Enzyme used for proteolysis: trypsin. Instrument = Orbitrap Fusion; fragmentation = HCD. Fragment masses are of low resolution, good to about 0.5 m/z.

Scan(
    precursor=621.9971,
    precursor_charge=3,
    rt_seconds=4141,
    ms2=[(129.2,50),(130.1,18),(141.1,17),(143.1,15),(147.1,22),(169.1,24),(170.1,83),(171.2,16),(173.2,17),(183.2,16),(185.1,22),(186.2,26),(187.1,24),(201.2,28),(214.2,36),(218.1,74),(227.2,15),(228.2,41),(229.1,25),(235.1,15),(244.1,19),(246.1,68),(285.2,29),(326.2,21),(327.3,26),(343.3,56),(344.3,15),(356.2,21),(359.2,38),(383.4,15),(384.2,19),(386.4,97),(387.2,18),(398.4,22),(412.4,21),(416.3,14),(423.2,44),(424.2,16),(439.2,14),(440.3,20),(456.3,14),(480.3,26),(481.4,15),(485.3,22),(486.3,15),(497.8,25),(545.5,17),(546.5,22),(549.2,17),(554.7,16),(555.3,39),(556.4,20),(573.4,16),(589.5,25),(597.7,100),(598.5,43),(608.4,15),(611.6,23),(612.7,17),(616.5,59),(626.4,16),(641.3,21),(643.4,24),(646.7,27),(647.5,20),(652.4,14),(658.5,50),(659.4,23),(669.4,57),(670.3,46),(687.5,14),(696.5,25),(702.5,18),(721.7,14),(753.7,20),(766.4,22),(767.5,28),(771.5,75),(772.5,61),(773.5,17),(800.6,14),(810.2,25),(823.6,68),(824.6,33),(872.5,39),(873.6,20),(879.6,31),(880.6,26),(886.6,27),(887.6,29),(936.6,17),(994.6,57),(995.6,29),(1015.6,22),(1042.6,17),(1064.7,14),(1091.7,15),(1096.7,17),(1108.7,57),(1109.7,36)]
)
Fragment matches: y1 147.1; y3 343.3; y4 480.3; y5 608.4; y8 879.6; y8++ 440.3; y9 994.6; y9++ 497.8; y10 1108.7; y11++ 611.6; y13++ 696.5; y14++ 753.7; b3 359.2; b6 643.4; b10 1042.6; y1-H2O 129.2; y2-H2O 228.2; b4-NH3 456.3; b6-NH3 626.4; a2 218.1; b2 or y2 246.1; y15++ or b15++ 810.2; y9 isotope 995.6; y10 isotope 1109.7
Suggested sequence: NMINVALNN[Deamidated]GTLQHPVK, 98%
Modified residues: deamidation on N9; Formula: C80H134N24O25S; Monoisotopic mass: 1862.9673 Da; Measured neutral mass: 1862.969 Da